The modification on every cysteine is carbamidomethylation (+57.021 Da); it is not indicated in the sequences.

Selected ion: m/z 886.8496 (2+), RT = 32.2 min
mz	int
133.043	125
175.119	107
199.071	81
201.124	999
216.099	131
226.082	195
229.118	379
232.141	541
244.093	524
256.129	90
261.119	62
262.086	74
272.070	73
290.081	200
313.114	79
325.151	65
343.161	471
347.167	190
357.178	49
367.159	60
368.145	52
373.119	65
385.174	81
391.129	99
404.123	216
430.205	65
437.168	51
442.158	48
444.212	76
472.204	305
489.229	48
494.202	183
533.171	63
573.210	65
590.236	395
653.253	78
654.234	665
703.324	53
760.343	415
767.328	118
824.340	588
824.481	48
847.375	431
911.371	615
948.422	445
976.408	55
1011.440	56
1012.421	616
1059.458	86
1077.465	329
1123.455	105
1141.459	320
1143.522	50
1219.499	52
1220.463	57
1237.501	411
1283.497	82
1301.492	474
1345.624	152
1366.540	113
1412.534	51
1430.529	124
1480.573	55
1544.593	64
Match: DINECETSGICM[Oxidation]N[Deamidated]GR
Probability: 99%
PTMs: oxidation on M12 and deamidation on N13 | Calculated monoisotopic mass: 1771.6811 Da | Precursor error: +2.0 ppm | Cleavages seen: 12 of 14 | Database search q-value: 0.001 | Measured neutral mass: 1771.685 Da
Explained peaks:
- 175.119: y1
- 232.141: y2
- 347.167: y3
- 494.202: y4
- 654.234: y5
- 824.340: y7
- 911.371: y8
- 1012.421: y9
- 1141.459: y10
- 1301.492: y11
- 1430.529: y12
- 229.118: b2
- 343.161: b3
- 472.204: b4
- 430.205: y4-CH4SO
- 590.236: y5-CH4SO
- 703.324: y6-CH4SO
- 760.343: y7-CH4SO
- 847.375: y8-CH4SO
- 948.422: y9-CH4SO
- 1077.465: y10-CH4SO
- 1123.455: y10-H2O
- 1237.501: y11-CH4SO
- 1366.540: y12-CH4SO
- 1412.534: y12-H2O
- 1480.573: y13-CH4SO
- 325.151: b3-H2O
- 201.124: a2
- 444.212: a4
- 216.099: internal-NE-CO
- 226.082: internal-NE-H2O
- 244.093: internal-NE
- 262.086: internal-EC-CO
- 272.070: internal-EC-H2O
- 290.081: internal-EC
- 357.178: internal-INE
- 373.119: internal-CET-H2O
- 391.129: internal-CET
- 404.123: internal-NEC
- 133.043: immonium C(cam)

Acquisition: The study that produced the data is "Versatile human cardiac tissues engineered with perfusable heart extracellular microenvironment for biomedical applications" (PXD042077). The sample originates from Sus scrofa domesticus. Proteolysis: trypsin. Recorded with HCD fragmentation (instrument: Q Exactive HF).